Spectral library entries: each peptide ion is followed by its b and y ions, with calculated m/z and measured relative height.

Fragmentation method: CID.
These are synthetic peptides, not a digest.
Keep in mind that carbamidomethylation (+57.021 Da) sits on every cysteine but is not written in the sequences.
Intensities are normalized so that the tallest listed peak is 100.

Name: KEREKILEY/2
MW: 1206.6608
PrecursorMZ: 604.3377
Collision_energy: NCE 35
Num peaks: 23
182.0812 2 y(1)
258.1448 1 b(2)
272.1479 1 b(4)^2+
311.1237 2 y(2)
333.1971 1 y(5)^2+
336.1954 1 b(5)^2+
392.7374 3 b(6)^2+
414.2459 2 b(3)
424.2078 2 y(3)
449.2794 20 b(7)^2+
475.7689 2 y(7)^2+
513.8007 100 b(8)^2+
537.2919 1 y(4)
540.2902 4 y(8)^2+
543.2885 4 b(4)
665.3868 2 y(5)
671.3835 8 b(5)
784.4676 15 b(6)
794.4294 1 y(6)
897.5516 22 b(7)
950.5306 3 y(7)
1026.5942 2 b(8)
1079.5731 2 y(8)

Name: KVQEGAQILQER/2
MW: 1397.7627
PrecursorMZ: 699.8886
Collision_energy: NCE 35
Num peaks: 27
228.1707 6 b(2)
304.1616 9 y(2)
356.2292 8 b(3)
371.1981 2 b(7)^2+
427.7402 2 b(8)^2+
429.2456 1 y(7)^2+
432.2201 28 y(3)
485.2718 14 b(4)
522.2776 1 y(9)^2+
542.2933 4 b(5)
545.3042 48 y(4)
548.3115 1 b(10)^2+
586.3069 14 y(10)^2+
613.3304 11 b(6)
635.8411 8 y(11)^2+
658.3882 30 y(5)
741.3890 8 b(7)
786.4468 33 y(6)
854.4730 15 b(8)
857.4839 22 y(7)
914.5054 100 y(8)
967.5571 16 b(9)
1043.5480 69 y(9)
1095.6157 6 b(10)
1171.6066 65 y(10)
1224.6583 12 b(11)
1270.6750 31 y(11)

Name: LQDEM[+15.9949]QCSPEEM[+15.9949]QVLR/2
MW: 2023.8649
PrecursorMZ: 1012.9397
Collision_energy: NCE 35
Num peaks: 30
288.2030 3 y(2)
357.1768 2 b(3)
387.2714 10 y(3)
486.2195 4 b(4)
515.3300 12 y(4)
633.2549 8 b(5)
662.3654 24 y(5)
761.3134 12 b(6)
770.3336 7 y(12)^2+
791.4080 33 y(6)
834.8549 8 y(13)^2+
892.3684 20 y(14)^2+
920.4506 6 y(7)
921.3441 23 b(7)
956.3977 7 y(15)^2+
1008.3761 1 b(8)
1017.5034 23 y(8)
1104.5354 100 y(9)
1105.4288 16 b(9)
1234.4714 14 b(10)
1264.5660 49 y(10)
1363.5140 11 b(11)
1392.6246 25 y(11)
1510.5494 6 b(12)
1539.6600 15 y(12)
1638.6080 5 b(13)
1668.7026 4 y(13)
1737.6764 11 b(14)
1783.7295 12 y(14)
1850.7605 21 b(15)

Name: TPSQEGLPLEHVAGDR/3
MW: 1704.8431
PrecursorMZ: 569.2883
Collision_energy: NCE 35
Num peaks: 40
174.0873 1 y(3)^2+
175.1190 6 y(1)
199.1077 9 b(2)
209.6059 1 y(4)^2+
259.1401 1 y(5)^2+
286.1397 3 b(3)
290.1459 2 y(2)
327.6695 19 y(6)^2+
347.1674 10 y(3)
392.1908 13 y(7)^2+
414.1983 6 b(4)
418.2045 45 y(4)
448.7329 7 y(8)^2+
497.2592 100 y(9)^2+
517.2729 32 y(5)
543.2409 25 b(5)
553.8013 12 y(10)^2+
582.3120 30 y(11)^2+
595.2960 23 b(11)^2+
600.2624 2 b(6)
644.8303 25 b(12)^2+
646.8333 54 y(12)^2+
654.3318 19 y(6)
680.3488 6 b(13)^2+
708.8595 1 b(14)^2+
710.8626 9 y(13)^2+
713.3464 12 b(7)
754.3786 63 y(14)^2+
766.3730 15 b(15)^2+
783.3744 23 y(7)
802.9050 6 y(15)^2+
810.3992 1 b(8)
896.4584 10 y(8)
923.4833 3 b(9)
993.5112 16 y(9)
1052.5259 8 b(10)
1106.5953 1 y(10)
1163.6167 1 y(11)
1189.5848 1 b(11)
1292.6593 1 y(12)

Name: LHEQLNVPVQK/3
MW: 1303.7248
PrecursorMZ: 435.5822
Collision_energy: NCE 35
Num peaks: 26
147.1128 4 y(1)
236.1499 30 y(4)^2+
251.1503 1 b(2)
254.6293 1 b(4)^2+
275.1714 1 y(2)
285.6841 4 y(5)^2+
311.1714 11 b(5)^2+
342.7056 10 y(6)^2+
368.1928 23 b(6)^2+
374.2398 6 y(3)
380.1928 1 b(3)
399.2476 2 y(7)^2+
417.7271 79 b(7)^2+
466.2534 3 b(8)^2+
471.2926 100 y(4)
508.2514 7 b(4)
515.7877 2 b(9)^2+
527.7982 1 y(9)^2+
570.3610 18 y(5)
579.8170 15 b(10)^2+
596.3276 1 y(10)^2+
621.3355 6 b(5)
684.4039 16 y(6)
735.3784 9 b(6)
797.4880 1 y(7)
834.4468 12 b(7)

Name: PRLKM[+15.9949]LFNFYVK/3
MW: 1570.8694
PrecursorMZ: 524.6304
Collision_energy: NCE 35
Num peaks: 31
205.1259 1 y(3)^2+
246.1812 13 y(2)
248.1737 8 b(4)^2+
254.1611 17 b(2)
321.6914 8 b(5)^2+
335.6816 4 y(5)^2+
367.2452 6 b(3)
378.2335 52 b(6)^2+
409.2158 24 y(6)^2+
409.2445 24 y(3)
451.7677 73 b(7)^2+
465.7578 4 y(7)^2+
495.3402 86 b(4)
508.7891 25 b(8)^2+
539.2755 10 y(8)^2+
556.3130 29 y(4)
582.3234 55 b(9)^2+
603.3230 3 y(9)^2+
642.3755 15 b(5)
659.8651 15 y(10)^2+
663.8550 72 b(10)^2+
670.3559 84 y(5)
713.3892 100 b(11)^2+
755.4597 8 b(6)
817.4243 60 y(6)
902.5281 12 b(7)
930.5084 29 y(7)
1016.5710 3 b(8)
1077.5438 3 y(8)
1163.6394 1 b(9)
1326.7028 1 b(10)

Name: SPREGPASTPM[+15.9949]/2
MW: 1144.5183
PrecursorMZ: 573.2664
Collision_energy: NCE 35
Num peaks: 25
166.0532 3 y(1)
185.0921 1 b(2)
263.1060 78 y(2)
264.1323 6 b(5)^2+
341.1932 3 b(3)
348.1772 1 b(7)^2+
364.1537 14 y(3)
391.6932 1 b(8)^2+
442.2170 1 b(9)^2+
451.1857 3 y(4)
470.2358 3 b(4)
490.7434 5 b(10)^2+
522.2228 1 y(5)
527.2573 6 b(5)
529.7504 2 y(10)^2+
619.2756 3 y(6)
624.3100 1 b(6)
676.2971 2 y(7)
695.3471 35 b(7)
782.3792 18 b(8)
805.3397 2 y(8)
883.4268 100 b(9)
961.4407 1 y(9)
980.4796 1 b(10)
1058.4935 1 y(10)